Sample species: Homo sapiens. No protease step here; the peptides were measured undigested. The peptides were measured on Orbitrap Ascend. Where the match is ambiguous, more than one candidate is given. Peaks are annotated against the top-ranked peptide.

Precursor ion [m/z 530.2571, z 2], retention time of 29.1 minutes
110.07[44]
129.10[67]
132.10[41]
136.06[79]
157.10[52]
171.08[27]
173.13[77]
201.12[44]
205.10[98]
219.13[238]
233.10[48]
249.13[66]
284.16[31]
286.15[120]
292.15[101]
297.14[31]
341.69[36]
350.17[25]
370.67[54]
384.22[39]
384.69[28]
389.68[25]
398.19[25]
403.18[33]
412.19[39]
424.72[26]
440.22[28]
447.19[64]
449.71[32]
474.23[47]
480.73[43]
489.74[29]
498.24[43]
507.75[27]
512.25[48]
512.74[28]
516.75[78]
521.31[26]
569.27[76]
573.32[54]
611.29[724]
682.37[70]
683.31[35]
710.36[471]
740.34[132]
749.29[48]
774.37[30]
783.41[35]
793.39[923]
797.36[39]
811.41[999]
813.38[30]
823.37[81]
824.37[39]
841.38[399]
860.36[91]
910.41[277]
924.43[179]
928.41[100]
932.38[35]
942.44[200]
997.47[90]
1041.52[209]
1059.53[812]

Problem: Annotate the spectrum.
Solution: 132.10 y1 +L | 219.13 y2 +S | 774.37 y8 | 286.15 b2 +RE | 440.22 b4 +PG | 569.27 b5 +E | 683.31 b6 +N | 740.34 b7 +G | 370.67 b7++ | 841.38 b8 +T | 928.41 b9 +S | 201.12 y2-H2O | 823.37 b8-H2O | 412.19 b8-H2O++ | 910.41 b9-H2O | 813.38 a8

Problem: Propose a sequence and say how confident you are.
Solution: REPGENGTSL
Confidence: 99%

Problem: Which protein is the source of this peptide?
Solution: Transcription factor MafG (MAFG, O15525), residues 15 to 24.

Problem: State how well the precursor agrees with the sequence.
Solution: Computed m/z 530.2569, giving +0.4 ppm error.

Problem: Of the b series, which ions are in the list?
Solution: b2, b4, b5, b6, b7, b8 and b9.